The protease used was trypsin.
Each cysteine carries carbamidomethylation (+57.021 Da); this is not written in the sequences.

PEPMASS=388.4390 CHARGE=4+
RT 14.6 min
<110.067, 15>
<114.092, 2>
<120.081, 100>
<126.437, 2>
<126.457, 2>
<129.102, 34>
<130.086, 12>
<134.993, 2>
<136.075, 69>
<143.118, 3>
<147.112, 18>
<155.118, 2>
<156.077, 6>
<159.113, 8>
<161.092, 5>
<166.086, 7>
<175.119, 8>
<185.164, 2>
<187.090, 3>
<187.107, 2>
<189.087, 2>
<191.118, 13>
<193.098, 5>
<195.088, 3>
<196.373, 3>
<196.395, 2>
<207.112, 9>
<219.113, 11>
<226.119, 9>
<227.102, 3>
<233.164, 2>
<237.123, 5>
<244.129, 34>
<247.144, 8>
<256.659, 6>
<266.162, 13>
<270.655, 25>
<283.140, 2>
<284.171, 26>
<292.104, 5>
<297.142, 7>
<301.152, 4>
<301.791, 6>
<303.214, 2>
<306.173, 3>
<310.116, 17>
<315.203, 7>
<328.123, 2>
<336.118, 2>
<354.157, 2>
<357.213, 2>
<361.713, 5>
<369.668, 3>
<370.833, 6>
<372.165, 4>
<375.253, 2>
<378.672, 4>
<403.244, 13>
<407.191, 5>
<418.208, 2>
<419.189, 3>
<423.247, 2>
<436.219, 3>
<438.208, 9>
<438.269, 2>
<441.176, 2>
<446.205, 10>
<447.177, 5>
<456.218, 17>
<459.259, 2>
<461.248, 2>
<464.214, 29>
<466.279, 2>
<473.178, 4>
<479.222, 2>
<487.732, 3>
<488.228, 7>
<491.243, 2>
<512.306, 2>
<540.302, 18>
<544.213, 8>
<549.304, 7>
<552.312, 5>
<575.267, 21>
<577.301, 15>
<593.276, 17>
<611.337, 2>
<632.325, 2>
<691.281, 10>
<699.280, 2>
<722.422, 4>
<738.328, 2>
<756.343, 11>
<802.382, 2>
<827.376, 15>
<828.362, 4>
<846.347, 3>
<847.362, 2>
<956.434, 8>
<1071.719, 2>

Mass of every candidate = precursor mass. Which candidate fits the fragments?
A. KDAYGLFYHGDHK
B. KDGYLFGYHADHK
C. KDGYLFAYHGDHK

C - KDGYLFAYHGDHK.

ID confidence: 99%
Explained peaks: 120.081 -> Imm-F, 129.102 -> y1-H2O, 130.086 -> y1-NH3, 136.075 -> Imm-Y, 147.112 -> y1, 191.118 -> int(FA-CO), 195.088 -> int(HG), 219.113 -> int(FA), 226.119 -> b2-H2O, 227.102 -> b2-NH3, 244.129 -> b2, 266.162 -> y2-H2O, 283.140 -> b3-H2O, 284.171 -> y2, 297.142 -> y5^2, 301.152 -> b3, 310.116 -> int(HGD), 336.118 -> int(DGY), 369.668 -> y6-H2O^2, 372.165 -> int(AYH), 378.672 -> y6^2, 436.219 -> a4, 438.208 -> y4-H2O, 446.205 -> b4-H2O, 456.218 -> y4, 464.214 -> b4, 473.178 -> int(YHGD), 487.732 -> y8^2, 549.304 -> a5, 575.267 -> y5-H2O, 577.301 -> b5, 593.276 -> y5, 738.328 -> y6-H2O, 756.343 -> y6, 827.376 -> y7, 956.434 -> y8-H2O